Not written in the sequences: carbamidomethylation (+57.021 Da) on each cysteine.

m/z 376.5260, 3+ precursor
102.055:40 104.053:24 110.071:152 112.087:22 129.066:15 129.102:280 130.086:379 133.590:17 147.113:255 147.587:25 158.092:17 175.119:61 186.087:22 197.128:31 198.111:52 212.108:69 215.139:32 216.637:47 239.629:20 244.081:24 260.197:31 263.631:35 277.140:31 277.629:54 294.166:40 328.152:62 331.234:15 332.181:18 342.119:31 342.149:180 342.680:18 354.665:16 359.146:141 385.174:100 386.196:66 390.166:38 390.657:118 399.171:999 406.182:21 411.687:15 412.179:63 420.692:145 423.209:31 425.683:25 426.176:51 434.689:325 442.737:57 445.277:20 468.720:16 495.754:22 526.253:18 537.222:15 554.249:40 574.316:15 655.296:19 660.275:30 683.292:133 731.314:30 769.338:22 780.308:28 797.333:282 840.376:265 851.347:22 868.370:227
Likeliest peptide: HREMENAIK, 99%
Formula: C46H78N16O15S
Protein: Caveolae-associated protein 4 (CAVIN4, Q5BKX8)
Protein positions: 58-66
Measured neutral mass: 1126.556 Da
Residues whose order the peaks leave open: none
Labelled peaks: 102.055 -> E immonium, 104.053 -> M immonium, 110.071 -> H immonium, 112.087 -> R-NH3 immonium, 129.102 -> y1-H2O, 130.086 -> y1-NH3, 147.113 -> y1, 147.587 -> b2++, 158.092 -> internal-NA-CO, 186.087 -> internal-NA, 212.108 -> b3++, 260.197 -> y2, 277.140 -> b2-NH3, 277.629 -> b4++, 294.166 -> b2, 331.234 -> y3, 342.149 -> b5++, 390.166 -> b6-H2O++, 390.657 -> b6-NH3++, 399.171 -> b6++, 406.182 -> b3-NH3, 423.209 -> b3, 425.683 -> b7-H2O++, 426.176 -> b7-NH3++, 434.689 -> b7++, 445.277 -> y4, 495.754 -> y8++, 526.253 -> a4, 537.222 -> b4-NH3, 554.249 -> b4, 574.316 -> y5, 655.296 -> a5, 683.292 -> b5, 769.338 -> a6, 780.308 -> b6-NH3, 797.333 -> b6, 840.376 -> a7, 851.347 -> b7-NH3, 868.370 -> b7

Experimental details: The sample is from Homo sapiens. Experimental condition: material: right atrium biopsy; clinical group: mitral valve regurgitation; fraction: 2. The digestion used trypsin. Note that the data were acquired on Q Exactive with HCD fragmentation.